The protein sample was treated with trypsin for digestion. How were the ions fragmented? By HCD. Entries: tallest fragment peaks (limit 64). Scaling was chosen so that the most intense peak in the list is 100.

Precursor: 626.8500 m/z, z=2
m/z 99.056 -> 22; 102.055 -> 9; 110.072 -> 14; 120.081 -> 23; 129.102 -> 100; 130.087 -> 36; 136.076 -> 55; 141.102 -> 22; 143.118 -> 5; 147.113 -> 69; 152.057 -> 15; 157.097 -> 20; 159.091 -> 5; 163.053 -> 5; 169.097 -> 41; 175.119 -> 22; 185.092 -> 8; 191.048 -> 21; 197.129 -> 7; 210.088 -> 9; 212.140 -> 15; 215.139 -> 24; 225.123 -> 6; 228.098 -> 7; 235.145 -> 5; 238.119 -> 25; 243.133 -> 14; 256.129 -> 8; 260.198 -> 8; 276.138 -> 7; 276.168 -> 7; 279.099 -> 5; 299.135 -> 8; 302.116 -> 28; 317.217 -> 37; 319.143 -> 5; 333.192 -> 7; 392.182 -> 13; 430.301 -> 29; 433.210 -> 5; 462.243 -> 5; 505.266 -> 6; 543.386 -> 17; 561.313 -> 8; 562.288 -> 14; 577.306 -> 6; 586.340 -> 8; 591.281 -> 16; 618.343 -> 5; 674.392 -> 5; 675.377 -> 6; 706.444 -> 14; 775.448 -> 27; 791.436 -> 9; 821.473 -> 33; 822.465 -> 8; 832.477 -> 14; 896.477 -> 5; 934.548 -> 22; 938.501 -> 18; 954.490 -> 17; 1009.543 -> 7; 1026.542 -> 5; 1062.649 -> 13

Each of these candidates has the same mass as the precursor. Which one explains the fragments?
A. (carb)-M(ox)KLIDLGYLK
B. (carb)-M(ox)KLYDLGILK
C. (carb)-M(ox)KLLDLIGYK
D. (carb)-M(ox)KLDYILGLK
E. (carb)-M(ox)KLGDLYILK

D, peptide (carb)-M(ox)KLDYILGLK.

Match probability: 0.99
Explained peaks: y1 at 147.11, y2 at 260.20, y3 at 317.22, y4 at 430.30, y5 at 543.39, y6 at 706.44, y7 at 821.47, y8 at 934.55, y9 at 1062.65, b1 at 191.05, b2 at 319.14, y1-H2O at 129.10, y1-NH3 at 130.09, b2-NH3 at 302.12, a1 at 163.05, precursor-NH3 2+ at 618.34, internal LDY at 392.18, internal LDYI at 505.27, imm. Y at 136.08